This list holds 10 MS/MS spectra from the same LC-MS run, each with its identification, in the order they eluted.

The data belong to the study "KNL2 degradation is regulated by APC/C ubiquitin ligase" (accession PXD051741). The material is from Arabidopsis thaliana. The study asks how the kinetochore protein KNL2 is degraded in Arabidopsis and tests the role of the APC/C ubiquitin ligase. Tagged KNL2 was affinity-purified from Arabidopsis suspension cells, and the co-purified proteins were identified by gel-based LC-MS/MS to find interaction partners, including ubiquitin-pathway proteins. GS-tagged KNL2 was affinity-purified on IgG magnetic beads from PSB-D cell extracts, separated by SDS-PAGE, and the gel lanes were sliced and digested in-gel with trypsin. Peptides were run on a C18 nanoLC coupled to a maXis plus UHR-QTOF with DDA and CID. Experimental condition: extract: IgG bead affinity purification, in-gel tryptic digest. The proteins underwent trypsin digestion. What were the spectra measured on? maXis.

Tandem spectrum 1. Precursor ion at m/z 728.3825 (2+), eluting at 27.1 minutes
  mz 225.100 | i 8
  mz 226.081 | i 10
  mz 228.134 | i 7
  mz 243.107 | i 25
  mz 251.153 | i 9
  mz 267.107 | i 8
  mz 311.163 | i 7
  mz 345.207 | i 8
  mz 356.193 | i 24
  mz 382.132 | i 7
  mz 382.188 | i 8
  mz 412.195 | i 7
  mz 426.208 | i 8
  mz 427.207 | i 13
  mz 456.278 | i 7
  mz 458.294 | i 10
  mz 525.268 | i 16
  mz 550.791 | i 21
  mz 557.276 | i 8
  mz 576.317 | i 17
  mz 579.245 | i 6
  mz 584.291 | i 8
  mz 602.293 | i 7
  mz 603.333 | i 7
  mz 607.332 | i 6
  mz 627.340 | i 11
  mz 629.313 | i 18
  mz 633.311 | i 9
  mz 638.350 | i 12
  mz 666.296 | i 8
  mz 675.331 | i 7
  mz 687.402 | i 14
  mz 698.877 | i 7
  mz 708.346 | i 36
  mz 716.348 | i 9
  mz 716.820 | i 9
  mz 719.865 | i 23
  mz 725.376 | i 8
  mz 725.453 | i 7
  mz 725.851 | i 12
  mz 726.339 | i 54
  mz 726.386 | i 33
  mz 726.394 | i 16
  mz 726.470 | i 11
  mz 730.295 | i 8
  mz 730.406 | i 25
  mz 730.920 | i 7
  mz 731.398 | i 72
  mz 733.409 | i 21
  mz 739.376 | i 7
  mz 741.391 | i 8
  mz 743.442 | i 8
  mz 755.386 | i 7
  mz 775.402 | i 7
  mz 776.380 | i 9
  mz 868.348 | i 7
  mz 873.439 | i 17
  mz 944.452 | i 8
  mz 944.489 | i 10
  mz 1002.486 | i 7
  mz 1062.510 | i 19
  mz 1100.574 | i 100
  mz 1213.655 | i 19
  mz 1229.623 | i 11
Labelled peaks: y4 at 525.27, y5 +I at 638.35, y6 +H at 775.40, y9 +PVE at 1100.57, y9++ at 550.79, y10 +I at 1213.66, y10++ at 607.33, b2 +NQ at 243.11, b3 +I at 356.19, b2-H2O at 225.10, b2-NH3 at 226.08, prec-NH3++ at 719.87, int(PVEHI) at 576.32, int(PVEHIY) at 739.38
Candidate sequences:
#1 NQIPVEHIYQSK	90%
Modified residues: none
Calculated monoisotopic mass: 1454.7518 Da
Share of listed intensity explained: 31%
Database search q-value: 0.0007

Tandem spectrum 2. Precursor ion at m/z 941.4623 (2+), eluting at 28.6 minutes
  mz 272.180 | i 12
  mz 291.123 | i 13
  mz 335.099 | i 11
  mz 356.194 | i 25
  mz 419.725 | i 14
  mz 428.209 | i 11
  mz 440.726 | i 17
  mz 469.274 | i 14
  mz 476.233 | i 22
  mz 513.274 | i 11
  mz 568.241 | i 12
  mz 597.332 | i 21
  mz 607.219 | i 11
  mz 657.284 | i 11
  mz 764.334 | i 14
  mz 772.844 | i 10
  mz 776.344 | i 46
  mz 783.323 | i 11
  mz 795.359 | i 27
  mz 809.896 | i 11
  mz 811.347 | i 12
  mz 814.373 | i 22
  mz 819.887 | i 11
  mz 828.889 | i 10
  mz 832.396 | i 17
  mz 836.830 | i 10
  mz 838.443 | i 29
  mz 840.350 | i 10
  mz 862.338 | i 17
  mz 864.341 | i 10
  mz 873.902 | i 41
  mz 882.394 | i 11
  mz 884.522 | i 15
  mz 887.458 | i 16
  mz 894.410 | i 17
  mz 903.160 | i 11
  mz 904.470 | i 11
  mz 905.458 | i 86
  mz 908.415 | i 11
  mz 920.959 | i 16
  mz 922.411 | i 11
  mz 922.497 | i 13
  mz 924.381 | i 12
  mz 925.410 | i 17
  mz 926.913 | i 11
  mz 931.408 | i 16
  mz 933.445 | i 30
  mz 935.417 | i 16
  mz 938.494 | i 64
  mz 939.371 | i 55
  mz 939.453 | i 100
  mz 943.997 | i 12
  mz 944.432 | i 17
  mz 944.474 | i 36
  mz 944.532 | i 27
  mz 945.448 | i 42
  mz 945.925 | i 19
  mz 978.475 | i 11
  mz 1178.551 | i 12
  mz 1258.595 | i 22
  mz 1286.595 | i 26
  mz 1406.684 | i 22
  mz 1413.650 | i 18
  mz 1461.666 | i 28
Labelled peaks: y4 at 476.23, y8 at 904.47, y12 at 1413.65, b3 +VQQ at 356.19, b4 +L at 469.27, b5 +Q at 597.33, b8 +HDE at 978.48, b12 at 1406.68, b7-NH3 at 832.40
Candidate sequences:
#1 VQQLQHDEESLVAEEK	90%
Modified residues: none
Calculated monoisotopic mass: 1880.9116 Da
Share of listed intensity explained: 12%
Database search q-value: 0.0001

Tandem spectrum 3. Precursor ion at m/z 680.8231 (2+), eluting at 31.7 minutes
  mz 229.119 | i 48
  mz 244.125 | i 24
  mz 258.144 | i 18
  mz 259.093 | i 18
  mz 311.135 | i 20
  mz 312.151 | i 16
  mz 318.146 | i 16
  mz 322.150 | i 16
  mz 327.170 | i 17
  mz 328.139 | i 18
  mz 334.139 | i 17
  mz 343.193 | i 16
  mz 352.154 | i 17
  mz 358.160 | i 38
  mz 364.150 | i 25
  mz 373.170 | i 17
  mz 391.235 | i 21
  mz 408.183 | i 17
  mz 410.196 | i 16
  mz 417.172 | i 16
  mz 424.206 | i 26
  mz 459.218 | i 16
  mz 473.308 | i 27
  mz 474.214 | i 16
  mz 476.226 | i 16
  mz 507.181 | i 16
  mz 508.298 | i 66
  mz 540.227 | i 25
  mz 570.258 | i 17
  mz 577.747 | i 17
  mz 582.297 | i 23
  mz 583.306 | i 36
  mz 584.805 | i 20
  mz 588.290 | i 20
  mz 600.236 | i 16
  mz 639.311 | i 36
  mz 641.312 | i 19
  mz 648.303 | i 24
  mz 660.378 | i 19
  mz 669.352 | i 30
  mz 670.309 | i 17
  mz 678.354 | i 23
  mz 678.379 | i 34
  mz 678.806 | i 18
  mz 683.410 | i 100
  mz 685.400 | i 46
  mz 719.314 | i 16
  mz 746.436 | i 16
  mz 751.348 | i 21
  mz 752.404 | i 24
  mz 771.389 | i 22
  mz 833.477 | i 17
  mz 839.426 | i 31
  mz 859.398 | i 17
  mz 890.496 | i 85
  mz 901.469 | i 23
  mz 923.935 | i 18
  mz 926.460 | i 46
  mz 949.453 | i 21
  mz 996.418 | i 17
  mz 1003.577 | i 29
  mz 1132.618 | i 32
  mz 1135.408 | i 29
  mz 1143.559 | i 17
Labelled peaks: y5 at 582.30, y6 +G at 639.31, y7 +L at 752.40, y8 +S at 839.43, y9 +S at 926.46, b3 +FAD at 334.14, b4-H2O at 417.17
Candidate sequences:
#1 FADTSSLGSYANK	90%
Modified residues: none
Calculated monoisotopic mass: 1359.6307 Da
Share of listed intensity explained: 12%
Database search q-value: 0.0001

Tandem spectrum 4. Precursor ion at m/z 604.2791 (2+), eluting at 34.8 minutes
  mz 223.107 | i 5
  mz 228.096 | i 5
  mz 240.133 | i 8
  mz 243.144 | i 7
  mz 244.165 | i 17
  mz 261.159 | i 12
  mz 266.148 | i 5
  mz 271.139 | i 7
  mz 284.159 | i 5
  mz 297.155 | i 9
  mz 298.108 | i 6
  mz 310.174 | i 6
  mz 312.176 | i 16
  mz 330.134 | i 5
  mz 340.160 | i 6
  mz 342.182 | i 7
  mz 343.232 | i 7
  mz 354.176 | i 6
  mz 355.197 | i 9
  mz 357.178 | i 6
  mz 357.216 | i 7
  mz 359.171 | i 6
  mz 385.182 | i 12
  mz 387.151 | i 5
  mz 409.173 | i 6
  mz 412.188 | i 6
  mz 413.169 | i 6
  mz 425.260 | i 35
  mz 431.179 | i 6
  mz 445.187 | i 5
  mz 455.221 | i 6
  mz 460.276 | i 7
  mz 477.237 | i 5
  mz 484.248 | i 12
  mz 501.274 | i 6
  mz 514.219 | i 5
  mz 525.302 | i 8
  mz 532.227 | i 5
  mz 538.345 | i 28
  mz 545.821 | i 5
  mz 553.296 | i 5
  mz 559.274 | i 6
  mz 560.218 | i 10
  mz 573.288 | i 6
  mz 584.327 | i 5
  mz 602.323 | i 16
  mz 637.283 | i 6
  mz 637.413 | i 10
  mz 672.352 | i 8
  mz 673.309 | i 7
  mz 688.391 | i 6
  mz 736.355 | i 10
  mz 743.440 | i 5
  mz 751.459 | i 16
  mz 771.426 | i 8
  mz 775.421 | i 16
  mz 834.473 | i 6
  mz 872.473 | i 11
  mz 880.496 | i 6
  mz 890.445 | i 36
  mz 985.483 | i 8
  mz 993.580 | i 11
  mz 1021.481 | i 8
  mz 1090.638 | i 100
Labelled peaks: y4 at 460.28, y6 +DL at 688.39, y7 +S at 775.42, y8 +D at 890.45, y9 +M at 1021.48
Candidate sequences:
#1 ADMDSDLELAK	90%
Modified residues: none
Calculated monoisotopic mass: 1206.5438 Da
Share of listed intensity explained: 11%
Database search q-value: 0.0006

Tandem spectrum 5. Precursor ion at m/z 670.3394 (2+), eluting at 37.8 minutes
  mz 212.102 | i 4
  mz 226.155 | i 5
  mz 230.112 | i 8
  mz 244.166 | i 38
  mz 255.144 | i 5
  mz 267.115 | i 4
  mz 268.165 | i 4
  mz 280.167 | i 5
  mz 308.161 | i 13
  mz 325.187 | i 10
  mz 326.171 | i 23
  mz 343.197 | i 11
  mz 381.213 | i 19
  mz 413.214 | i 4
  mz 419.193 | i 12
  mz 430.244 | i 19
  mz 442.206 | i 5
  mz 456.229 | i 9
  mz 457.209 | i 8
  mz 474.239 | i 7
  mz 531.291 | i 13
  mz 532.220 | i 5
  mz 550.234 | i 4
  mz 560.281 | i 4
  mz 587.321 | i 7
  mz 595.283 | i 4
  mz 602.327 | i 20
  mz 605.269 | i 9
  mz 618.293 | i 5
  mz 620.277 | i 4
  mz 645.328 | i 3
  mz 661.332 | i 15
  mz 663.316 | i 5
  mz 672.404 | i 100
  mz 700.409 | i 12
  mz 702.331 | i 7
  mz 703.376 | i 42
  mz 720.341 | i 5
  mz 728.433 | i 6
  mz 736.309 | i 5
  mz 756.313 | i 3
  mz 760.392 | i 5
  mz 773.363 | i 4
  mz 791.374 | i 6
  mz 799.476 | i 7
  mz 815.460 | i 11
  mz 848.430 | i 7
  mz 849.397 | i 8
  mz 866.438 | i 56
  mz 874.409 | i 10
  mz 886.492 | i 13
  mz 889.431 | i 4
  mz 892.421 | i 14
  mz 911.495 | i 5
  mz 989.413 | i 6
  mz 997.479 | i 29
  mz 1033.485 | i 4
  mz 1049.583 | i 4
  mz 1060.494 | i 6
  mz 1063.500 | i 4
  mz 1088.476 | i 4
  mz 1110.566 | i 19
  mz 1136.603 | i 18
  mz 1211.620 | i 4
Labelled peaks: y2 +PK at 244.17, y3 +W at 430.24, y4 +T at 531.29, y5 +A at 602.33, y6 +T at 703.38, y7 +Y at 866.44, y8 +M at 997.48, y9 +L at 1110.57, y10 +T at 1211.62, b2 +QT at 230.11, b3 +L at 343.20, b4 +M at 474.24, y2-H2O at 226.16, y3-NH3 at 413.21, y7-H2O at 848.43, b2-H2O at 212.10, b3-H2O at 325.19, b3-NH3 at 326.17, b4-H2O at 456.23, b4-NH3 at 457.21, b5-NH3 at 620.28, b6-H2O at 720.34, b7-H2O at 791.37, b8-H2O at 892.42, prec-H2O++ at 661.33
Candidate sequences:
#1 QTLMYTATWPK	99%
Modified residues: none
Calculated monoisotopic mass: 1338.6642 Da
Share of listed intensity explained: 51%
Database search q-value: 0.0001

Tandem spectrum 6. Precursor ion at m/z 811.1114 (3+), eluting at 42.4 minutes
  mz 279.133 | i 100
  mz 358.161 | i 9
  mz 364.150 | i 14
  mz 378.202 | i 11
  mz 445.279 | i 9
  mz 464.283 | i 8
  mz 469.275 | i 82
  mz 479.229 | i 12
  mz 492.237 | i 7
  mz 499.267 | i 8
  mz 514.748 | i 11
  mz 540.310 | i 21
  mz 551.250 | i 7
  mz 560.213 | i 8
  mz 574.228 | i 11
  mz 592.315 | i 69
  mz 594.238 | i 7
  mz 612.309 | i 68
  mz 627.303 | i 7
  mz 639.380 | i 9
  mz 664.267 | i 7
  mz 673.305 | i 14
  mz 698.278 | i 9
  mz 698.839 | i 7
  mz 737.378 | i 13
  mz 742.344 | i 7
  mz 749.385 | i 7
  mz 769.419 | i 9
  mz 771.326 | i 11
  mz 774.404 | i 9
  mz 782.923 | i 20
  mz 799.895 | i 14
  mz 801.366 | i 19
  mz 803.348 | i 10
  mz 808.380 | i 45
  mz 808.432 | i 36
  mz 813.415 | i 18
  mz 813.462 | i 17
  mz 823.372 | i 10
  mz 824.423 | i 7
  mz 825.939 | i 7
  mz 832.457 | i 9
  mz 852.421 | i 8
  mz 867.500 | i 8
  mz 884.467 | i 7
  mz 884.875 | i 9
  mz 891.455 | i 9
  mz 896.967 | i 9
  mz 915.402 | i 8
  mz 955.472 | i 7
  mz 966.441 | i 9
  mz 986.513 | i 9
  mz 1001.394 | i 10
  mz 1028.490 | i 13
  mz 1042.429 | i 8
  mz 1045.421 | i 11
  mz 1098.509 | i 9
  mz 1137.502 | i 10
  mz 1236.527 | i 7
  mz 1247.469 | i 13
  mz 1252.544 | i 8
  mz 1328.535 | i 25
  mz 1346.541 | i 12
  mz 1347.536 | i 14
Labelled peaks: y4 at 469.28, y5 +A at 540.31, y6 +V at 639.38, y8 +VE at 867.50, b5 at 499.27, b9 at 884.47, b15++ at 782.92, b16++ +V at 832.46, b17++ +E at 896.97, b15-NH3++ at 774.40
Candidate sequences:
#1 AAVAWEAGKPLVIEEVEVAPPQK	90%
Modified residues: none
Calculated monoisotopic mass: 2430.3159 Da
Share of listed intensity explained: 18%
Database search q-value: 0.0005

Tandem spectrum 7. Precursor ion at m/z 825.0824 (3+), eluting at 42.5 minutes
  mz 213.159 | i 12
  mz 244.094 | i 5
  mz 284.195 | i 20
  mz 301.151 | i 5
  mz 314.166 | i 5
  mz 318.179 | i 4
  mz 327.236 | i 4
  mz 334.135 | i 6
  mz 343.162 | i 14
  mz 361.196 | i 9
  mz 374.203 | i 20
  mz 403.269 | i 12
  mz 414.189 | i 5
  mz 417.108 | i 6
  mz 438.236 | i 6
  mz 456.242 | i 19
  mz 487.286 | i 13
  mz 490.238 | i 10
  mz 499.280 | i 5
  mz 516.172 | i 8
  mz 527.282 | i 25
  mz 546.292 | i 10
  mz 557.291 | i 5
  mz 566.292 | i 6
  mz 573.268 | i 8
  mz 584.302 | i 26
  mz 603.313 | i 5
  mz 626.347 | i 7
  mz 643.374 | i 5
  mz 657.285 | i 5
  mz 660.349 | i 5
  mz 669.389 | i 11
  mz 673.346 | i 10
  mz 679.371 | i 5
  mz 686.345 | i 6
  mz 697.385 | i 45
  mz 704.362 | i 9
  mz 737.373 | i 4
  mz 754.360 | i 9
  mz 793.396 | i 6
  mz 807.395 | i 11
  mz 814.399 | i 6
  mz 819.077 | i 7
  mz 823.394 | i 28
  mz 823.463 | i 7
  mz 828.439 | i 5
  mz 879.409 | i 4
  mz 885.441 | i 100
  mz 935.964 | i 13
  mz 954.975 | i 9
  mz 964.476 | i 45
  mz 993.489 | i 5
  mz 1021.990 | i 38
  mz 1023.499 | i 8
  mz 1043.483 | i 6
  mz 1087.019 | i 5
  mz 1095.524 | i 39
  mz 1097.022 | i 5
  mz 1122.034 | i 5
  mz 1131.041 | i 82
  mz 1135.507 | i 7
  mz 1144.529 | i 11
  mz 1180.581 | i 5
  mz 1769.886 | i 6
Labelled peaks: y2 +WR at 361.20, y3 +E at 490.24, y8 at 1043.48, y9 +T at 1144.53, y14++ at 793.40, y16 +PS at 1769.89, y16++ at 885.44, y17++ +T at 935.96, y18++ +G at 964.48, y19++ +D at 1021.99, y20++ +F at 1095.52, y21++ +A at 1131.04, y21+++ at 754.36, y22++ +V at 1180.58, b2 +IV at 213.16, b3 +A at 284.20, b5 +FD at 546.29, b6 +G at 603.31, b7 +T at 704.36, y20-NH3++ at 1087.02, y21-H2O++ at 1122.03, b7-H2O at 686.35, prec-H2O+++ at 819.08, int(VAF) at 318.18, int(GTPS) at 343.16
Candidate sequences:
#1 IVAFDGTPSAGTVLTTEHSVEWR	99%
Modified residues: none
Calculated monoisotopic mass: 2472.2285 Da
Share of listed intensity explained: 56%
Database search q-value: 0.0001

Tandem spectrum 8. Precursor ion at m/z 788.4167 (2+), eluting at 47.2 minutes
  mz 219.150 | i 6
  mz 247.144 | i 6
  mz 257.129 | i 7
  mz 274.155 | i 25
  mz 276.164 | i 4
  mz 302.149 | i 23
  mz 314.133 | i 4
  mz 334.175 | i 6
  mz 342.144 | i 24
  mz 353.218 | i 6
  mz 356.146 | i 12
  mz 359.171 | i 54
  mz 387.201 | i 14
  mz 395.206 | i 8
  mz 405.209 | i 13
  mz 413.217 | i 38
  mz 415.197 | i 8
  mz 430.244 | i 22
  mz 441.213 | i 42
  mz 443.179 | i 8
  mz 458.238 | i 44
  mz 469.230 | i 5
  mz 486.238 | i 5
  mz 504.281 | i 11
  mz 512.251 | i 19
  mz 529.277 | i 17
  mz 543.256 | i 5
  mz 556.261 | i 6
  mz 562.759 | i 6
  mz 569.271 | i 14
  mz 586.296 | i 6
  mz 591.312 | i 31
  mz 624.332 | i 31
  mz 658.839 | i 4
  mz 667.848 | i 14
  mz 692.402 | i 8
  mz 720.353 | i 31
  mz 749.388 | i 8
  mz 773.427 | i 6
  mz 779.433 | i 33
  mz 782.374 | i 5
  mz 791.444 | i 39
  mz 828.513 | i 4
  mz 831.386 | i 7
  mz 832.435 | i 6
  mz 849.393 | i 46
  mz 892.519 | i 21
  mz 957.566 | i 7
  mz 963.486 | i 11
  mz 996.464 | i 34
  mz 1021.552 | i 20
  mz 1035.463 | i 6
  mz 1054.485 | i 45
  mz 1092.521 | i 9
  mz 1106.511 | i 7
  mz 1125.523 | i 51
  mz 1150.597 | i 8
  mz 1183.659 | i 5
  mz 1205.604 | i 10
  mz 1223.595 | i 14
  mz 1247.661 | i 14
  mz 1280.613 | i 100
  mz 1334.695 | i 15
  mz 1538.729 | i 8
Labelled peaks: y7 at 832.44, y8 +M at 963.49, y9 +E at 1092.52, y10 +L at 1205.60, b4-H2O at 353.22
Candidate sequences:
#1 ALSVLEMEVEQISK	90%
Modified residues: none
Calculated monoisotopic mass: 1574.8226 Da
Share of listed intensity explained: 4%
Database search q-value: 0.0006

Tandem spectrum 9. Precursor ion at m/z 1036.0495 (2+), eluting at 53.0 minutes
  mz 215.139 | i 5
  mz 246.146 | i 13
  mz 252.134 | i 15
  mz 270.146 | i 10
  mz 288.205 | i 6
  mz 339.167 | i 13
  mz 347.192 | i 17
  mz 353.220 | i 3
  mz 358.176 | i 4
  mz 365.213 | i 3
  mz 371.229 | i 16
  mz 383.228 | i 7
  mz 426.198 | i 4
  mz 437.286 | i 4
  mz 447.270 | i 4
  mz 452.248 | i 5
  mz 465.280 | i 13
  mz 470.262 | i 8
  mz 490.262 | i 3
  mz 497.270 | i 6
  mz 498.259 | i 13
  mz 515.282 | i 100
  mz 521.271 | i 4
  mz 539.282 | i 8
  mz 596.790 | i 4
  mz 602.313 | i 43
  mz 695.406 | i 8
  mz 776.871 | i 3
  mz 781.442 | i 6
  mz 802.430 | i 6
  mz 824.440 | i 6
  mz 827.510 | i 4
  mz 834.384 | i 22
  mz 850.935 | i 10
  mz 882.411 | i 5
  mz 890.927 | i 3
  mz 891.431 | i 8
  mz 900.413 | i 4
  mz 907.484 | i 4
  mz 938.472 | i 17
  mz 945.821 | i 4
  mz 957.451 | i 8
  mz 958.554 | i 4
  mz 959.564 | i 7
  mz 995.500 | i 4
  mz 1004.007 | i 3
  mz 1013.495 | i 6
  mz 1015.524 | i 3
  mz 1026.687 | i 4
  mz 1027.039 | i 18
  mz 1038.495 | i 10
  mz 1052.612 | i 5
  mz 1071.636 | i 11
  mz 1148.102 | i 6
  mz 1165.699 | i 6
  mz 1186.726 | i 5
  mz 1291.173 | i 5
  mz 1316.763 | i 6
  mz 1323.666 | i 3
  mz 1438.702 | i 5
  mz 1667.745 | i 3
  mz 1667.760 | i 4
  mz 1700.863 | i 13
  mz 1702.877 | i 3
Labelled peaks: y2 +LR at 288.21, y4 +SD at 490.26, y16 at 1700.86, y16++ at 850.94, y17++ +I at 907.48, b3 +EKI at 371.23, b7 at 781.44, b9++ +AS at 470.26, b3-H2O at 353.22, prec-H2O++ at 1027.04
Candidate sequences:
#1 EKIPAEIASEIETAVSDLR	90%
Modified residues: none
Calculated monoisotopic mass: 2070.0845 Da
Share of listed intensity explained: 15%
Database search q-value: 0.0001

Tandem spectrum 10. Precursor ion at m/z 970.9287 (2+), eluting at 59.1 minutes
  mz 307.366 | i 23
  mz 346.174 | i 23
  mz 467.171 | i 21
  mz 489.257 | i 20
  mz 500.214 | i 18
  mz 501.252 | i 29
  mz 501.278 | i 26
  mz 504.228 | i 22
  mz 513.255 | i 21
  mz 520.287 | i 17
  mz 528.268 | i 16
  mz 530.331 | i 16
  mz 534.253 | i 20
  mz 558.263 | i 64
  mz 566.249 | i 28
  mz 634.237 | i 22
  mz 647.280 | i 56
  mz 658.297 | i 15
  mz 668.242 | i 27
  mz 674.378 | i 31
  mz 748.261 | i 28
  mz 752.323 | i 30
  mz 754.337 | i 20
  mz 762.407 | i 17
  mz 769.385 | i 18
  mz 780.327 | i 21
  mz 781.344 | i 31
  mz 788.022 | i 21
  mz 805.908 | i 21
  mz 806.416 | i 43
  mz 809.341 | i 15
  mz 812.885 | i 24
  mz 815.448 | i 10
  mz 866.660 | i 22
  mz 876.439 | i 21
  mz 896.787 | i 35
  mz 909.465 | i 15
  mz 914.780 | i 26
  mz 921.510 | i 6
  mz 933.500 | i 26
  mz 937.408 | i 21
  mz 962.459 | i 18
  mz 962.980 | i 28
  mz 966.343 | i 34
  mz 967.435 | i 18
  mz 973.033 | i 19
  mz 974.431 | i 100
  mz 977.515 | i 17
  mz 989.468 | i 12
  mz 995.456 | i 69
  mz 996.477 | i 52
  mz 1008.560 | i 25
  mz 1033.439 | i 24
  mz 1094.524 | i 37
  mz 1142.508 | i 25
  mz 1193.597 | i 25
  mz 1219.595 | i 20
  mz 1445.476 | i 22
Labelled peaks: y5 at 668.24, y6 +I at 781.34, y8 +TI at 995.46, y9 +V at 1094.52, y10 +V at 1193.60, b6 at 748.26, b10-H2O at 1142.51
Candidate sequences:
#1 MEGWEDVVTIISC(cam)DMR	90%
Modified residues: carbamidomethylation on C13
Calculated monoisotopic mass: 1939.8478 Da
Share of listed intensity explained: 16%
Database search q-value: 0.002